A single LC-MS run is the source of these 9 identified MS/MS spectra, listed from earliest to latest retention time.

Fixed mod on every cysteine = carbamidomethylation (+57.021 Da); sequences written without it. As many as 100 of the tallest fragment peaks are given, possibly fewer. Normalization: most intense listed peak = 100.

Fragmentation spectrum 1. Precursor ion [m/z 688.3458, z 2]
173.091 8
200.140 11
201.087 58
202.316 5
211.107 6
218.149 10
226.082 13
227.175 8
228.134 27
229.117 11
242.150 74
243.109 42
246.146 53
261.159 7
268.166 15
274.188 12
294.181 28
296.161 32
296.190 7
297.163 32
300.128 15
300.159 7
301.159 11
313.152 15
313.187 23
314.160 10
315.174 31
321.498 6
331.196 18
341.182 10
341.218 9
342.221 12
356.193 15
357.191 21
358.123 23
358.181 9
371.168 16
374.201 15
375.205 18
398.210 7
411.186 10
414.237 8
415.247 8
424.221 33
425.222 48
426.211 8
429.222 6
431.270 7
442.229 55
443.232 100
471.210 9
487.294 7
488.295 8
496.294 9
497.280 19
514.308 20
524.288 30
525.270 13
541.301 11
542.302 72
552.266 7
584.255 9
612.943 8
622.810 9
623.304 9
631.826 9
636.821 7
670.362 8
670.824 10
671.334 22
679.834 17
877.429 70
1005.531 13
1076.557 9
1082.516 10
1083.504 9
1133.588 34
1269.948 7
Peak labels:
ion	m/z
y2 +FK	294.181
y4 +EE	552.266
y7 +PEV	877.429
y8 +K	1005.531
y9 +A	1076.557
y10 +G	1133.588
b2 +NQ	243.109
b3 +G	300.128
b4 +A	371.168
b10	1082.516
y11-NH3++	622.810
b2-NH3	226.082
prec-NH3++	679.834
Putative peptide: NQGAKPEVEEFK - high, 99%

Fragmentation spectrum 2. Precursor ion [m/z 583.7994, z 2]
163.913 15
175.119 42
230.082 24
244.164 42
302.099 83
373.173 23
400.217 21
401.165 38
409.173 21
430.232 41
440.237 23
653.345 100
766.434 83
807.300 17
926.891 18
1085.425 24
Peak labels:
ion	m/z
y1 +R	175.119
y4 +AGH	440.237
y6 +NV	653.345
y7 +I	766.434
b3 +ADD	302.099
b4 +V	401.165
a4	373.173
Putative peptide: ADDVINVAGHR - high, 99%

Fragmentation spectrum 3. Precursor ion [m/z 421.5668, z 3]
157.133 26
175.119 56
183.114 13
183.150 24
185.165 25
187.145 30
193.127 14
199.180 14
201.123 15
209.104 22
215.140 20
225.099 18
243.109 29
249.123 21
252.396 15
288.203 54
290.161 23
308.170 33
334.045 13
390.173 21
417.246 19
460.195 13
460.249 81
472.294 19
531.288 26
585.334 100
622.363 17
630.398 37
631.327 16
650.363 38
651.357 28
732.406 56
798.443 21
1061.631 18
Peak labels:
ion	m/z
y1 +R	175.119
y4 +GID	460.249
y5 +A	531.288
b5	585.334
b6 +F	732.406
Putative peptide: RLSLDFAGIDR - fairly high, 90%

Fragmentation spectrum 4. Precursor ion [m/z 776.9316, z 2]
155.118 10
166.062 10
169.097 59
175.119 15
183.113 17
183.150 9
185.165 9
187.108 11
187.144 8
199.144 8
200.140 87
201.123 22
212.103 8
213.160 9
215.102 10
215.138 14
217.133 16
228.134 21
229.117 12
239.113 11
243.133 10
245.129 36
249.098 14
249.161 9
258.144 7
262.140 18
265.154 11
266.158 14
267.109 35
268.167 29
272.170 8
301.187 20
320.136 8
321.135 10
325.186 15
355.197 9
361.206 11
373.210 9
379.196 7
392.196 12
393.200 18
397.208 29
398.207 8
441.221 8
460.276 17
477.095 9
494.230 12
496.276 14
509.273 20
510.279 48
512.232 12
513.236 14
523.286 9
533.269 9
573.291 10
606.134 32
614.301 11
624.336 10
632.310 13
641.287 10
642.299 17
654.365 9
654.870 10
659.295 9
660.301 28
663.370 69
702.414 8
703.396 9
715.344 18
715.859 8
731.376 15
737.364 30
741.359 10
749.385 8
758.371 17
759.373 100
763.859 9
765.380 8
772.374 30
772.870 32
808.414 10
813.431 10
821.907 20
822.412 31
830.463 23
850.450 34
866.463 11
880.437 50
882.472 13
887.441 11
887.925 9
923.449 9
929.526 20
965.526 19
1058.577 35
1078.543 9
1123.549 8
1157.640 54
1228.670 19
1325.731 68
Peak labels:
ion	m/z
y2 +DK	262.140
y3 +V	361.206
y4 +V	460.276
y7 +QLE	830.463
y8 +V	929.526
y9 +E	1058.577
y10 +V	1157.640
y11 +A	1228.670
y12 +P	1325.731
y12++	663.370
b2 +NL	228.134
b3 +P	325.186
b6 +AVE	624.336
y7-NH3	813.431
y12-H2O++	654.365
b4-NH3	379.196
a2	200.140
int PAV	268.167
int PAVE	397.208
int PAVEV	496.276
y12-H2O++ isotope	654.870
Putative peptide: NLPAVEVQLEVVDK - high, 99%

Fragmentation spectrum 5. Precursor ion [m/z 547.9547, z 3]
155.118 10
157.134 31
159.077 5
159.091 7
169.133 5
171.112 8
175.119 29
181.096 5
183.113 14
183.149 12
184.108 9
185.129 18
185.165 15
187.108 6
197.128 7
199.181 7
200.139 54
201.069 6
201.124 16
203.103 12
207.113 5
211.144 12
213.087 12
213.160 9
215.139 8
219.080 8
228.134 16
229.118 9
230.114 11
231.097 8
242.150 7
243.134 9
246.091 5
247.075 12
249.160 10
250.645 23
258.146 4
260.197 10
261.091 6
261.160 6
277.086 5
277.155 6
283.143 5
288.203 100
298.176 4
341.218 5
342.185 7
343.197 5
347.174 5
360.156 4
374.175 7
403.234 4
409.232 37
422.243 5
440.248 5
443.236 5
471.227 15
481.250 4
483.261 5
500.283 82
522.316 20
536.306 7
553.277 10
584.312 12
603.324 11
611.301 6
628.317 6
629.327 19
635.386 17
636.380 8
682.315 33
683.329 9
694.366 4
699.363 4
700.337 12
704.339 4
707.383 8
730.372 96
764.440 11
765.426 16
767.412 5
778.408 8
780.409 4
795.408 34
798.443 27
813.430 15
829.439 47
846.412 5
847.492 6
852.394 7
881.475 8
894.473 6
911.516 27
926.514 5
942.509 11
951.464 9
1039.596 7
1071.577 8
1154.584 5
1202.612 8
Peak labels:
ion	m/z
y1 +R	175.119
y2 +I	288.203
y3 +D	403.234
y4 +P	500.283
y4++	250.645
y5 +E	629.327
y6 +T	730.372
y7 +V	829.439
y9 +EI	1071.577
y10 +M	1202.612
b3 +AGT	230.114
b5 +PL	440.248
b7 +ME	700.337
b8 +I	813.430
y4-NH3	483.261
b5-H2O	422.243
b6-H2O	553.277
b7-H2O	682.315
b8-H2O	795.408
b9-H2O	894.473
int GT	159.077
int VT-H2O	183.113
int PL-CO	183.149
int IV-CO	185.165
int VT	201.124
int TE-CO	203.103
int PL	211.144
int PD	213.087
int IV	213.160
int EI-CO	215.139
int DI	229.118
int TE	231.097
int EI	243.134
int ME	261.091
int PLM	342.185
int LME	374.175
int TPLM	443.236
int PLME	471.227
int PLMEI	584.312
Putative peptide: AGTPLMEIVTEPDIR - high, 99%

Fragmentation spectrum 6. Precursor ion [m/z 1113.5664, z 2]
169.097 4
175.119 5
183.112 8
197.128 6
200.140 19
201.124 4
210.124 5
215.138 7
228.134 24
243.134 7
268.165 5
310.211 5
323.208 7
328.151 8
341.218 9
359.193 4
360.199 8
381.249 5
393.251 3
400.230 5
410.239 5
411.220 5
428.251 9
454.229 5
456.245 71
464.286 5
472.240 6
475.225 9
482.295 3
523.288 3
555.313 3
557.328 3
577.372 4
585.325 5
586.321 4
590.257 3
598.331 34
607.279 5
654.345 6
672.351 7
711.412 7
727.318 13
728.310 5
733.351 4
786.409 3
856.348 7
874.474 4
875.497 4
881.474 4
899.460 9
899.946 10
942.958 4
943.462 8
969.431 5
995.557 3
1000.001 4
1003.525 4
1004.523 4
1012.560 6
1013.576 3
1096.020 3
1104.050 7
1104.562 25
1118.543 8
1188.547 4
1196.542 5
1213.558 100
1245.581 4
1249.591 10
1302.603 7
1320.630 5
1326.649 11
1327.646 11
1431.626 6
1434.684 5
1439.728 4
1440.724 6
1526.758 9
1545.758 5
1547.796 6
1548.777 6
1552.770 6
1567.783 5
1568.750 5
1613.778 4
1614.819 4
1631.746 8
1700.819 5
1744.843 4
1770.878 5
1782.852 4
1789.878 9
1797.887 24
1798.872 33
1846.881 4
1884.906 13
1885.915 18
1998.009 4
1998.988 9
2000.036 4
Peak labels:
ion	m/z
y3 +PDK	359.193
y4 +P	456.245
y5 +V	555.313
y10	1188.547
y11 +G	1245.581
y12 +G	1302.603
y13 +E	1431.626
y15 +SL	1631.746
y16 +L	1744.843
b2 +AP	169.097
b3 +V	268.165
b4 +L	381.249
b5 +T	482.295
b17	1770.878
b5-H2O	464.286
b6-H2O	577.372
prec-H2O++	1104.562
Putative peptide: APVLTLSLEGGM[+15.9949]DIEEVPPDK - high, 99%
Probable second peptide in the scan: QVISPSSSLIPFLEHDDANR [z=2] - y1 175.119, b2 228.134, b3 341.218, y3 360.199, b4 428.251, y4 475.225, y5 590.257, y8 969.431, b10 1012.560, y10 1213.558, y11 1326.649, y12 1439.728, y13 1526.758, y15 1700.819, y16 1797.887, y17 1884.906

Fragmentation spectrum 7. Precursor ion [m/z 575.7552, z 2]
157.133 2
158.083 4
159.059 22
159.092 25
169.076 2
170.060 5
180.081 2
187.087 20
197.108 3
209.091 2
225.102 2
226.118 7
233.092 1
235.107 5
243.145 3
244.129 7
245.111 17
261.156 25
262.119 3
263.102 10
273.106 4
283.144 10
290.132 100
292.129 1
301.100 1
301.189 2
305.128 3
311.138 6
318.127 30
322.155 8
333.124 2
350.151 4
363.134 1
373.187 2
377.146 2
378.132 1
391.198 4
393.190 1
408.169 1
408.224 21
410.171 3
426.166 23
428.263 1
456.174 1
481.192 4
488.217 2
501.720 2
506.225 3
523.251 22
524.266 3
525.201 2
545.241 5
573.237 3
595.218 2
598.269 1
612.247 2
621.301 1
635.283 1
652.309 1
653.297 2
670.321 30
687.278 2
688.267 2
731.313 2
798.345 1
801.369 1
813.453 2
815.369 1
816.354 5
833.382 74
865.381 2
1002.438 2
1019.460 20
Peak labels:
ion	m/z
y2 +NK	261.156
y3 +F	408.224
y4 +D	523.251
y5 +F	670.321
y6 +Y	833.382
y7 +W	1019.460
b2 +MW	318.127
b3 +Y	481.192
y2-H2O	243.145
y2-NH3	244.129
y3-NH3	391.198
y4-NH3	506.225
y5-H2O	652.309
y5-NH3	653.297
y6-H2O	815.369
y6-NH3	816.354
y7-NH3	1002.438
y7-NH3++	501.720
a2	290.132
int FD-CO	235.107
int FN	262.119
int FD	263.102
int YF-CO	283.144
int YF	311.138
int WY-CO	322.155
int WY	350.151
int DFN	377.146
int FDF	410.171
int YFD	426.166
int YFDF	573.237
int WYFD	612.247
Imm-W	159.092
Putative peptide: MWYFDFNK - high, 99%

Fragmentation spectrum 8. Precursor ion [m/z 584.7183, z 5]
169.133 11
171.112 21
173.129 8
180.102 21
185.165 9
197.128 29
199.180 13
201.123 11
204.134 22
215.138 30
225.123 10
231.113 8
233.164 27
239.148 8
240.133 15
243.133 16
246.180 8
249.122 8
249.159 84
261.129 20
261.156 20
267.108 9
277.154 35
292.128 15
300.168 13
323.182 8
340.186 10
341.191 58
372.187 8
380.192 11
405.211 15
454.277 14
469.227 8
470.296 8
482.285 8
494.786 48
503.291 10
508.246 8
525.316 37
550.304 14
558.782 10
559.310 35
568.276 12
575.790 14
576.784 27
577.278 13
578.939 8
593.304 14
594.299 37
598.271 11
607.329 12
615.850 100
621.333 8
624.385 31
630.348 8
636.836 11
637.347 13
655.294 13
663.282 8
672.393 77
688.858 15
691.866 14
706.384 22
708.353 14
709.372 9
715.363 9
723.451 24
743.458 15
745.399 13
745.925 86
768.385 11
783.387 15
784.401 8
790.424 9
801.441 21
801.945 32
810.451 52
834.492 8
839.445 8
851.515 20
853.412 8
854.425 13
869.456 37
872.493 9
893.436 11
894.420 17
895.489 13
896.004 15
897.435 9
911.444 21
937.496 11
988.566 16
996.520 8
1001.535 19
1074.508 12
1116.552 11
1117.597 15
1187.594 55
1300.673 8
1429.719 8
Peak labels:
ion	m/z
y2 +GK	204.134
y3 +H	341.191
y4 +I	454.277
y5 +A	525.316
y6 +V	624.385
y7 +V	723.451
y8 +Q	851.515
y9 +H	988.566
y9++	494.786
y10 +E	1117.597
y10++	559.310
y11++ +L	615.850
y12++ +L	672.393
y13++ +F	745.925
y14++ +E	810.451
y16++ +GI	895.489
b2 +LY	277.154
b3 +Q	405.211
b5 +KP	630.348
b7 +LE	872.493
b8 +E	1001.535
b10 +EG	1187.594
b10++	594.299
b11 +I	1300.673
b12 +E	1429.719
b12++	715.363
y3-H2O	323.182
y8-NH3	834.492
y10-H2O++	550.304
y11-NH3++	607.329
y14-H2O++	801.441
y14-NH3++	801.945
a2	249.159
int GI	171.112
int LE-CO	215.138
int LE-H2O	225.123
int LE	243.133
int EH	267.108
int YQ	292.128
int PLE	340.186
int LEH	380.192
int PLEE	469.227
int PLEEE	598.271
int PLEEEG	655.294
Putative peptide: LYQKPLEEEGIEFLLEHQVVAIHGK - high, 99%

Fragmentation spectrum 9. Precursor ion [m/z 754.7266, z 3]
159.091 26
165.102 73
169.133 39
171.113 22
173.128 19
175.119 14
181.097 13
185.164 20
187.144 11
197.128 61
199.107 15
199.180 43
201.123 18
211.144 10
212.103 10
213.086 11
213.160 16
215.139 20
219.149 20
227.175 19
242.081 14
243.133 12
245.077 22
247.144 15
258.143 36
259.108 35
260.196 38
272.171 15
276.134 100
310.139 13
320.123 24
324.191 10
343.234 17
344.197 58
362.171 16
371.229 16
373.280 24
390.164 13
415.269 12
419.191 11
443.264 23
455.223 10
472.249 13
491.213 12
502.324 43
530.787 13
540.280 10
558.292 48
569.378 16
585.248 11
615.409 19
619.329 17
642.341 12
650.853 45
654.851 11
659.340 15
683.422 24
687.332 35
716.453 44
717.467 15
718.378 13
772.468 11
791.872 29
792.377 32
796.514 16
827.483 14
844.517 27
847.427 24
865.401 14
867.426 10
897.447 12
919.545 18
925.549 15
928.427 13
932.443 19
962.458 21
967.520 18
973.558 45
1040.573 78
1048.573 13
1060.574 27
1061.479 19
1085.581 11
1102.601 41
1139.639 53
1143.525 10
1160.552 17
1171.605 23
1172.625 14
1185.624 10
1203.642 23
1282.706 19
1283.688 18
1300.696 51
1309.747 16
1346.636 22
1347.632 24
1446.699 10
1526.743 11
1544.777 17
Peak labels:
ion	m/z
y2 +LK	260.196
y3 +I	373.280
y3++	187.144
y4 +E	502.324
y5 +I	615.409
y6 +T	716.453
y7 +Q	844.517
y8 +E	973.558
y9 +E	1102.601
y10 +T	1203.642
y11 +P	1300.696
y11++	650.853
y13 +DE	1544.777
b2 +FQ	276.134
b4 +PV	472.249
b5 +F	619.329
b8 +VDE	962.458
b10 +PT	1160.552
y7-NH3	827.483
y9-NH3	1085.581
y10-H2O	1185.624
y11-H2O	1282.706
y11-NH3	1283.688
y11-NH3++	642.341
y13-H2O	1526.743
b2-NH3	259.108
b4-NH3	455.223
b10-NH3	1143.525
int PVF	344.197
int FVD	362.171
int PVFV	443.264
int FVDE	491.213
int PVFVD	558.292
int PTEEQ	585.248
int PVFVDE	687.332
Putative peptide: FQPVFVDEPTEEQTIEILK - fairly high, 90%

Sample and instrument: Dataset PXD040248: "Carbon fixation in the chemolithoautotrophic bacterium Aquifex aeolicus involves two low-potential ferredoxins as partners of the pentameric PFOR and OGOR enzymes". The sample is from Aquifex aeolicus. Shotgun proteomic profiling of the chemolithoautotrophic hyperthermophile Aquifex aeolicus grown on hydrogen, thiosulfate and CO2, to check which carbon fixation enzymes (reverse TCA cycle, putative Wood-Ljungdahl-like pathway) are produced. These two runs are duplicate total-protein extracts prepared with the S-Trap method; there is no experimental contrast. Sample conditions: strain: VF5; material: cells; medium: SME mineral medium with thiosulfate under H2/CO2; time: late exponential phase; extract: total protein extract (5% SDS), S-Trap digestion. Protease for the digest: trypsin. MS/MS on Q Exactive, fragmentation by HCD.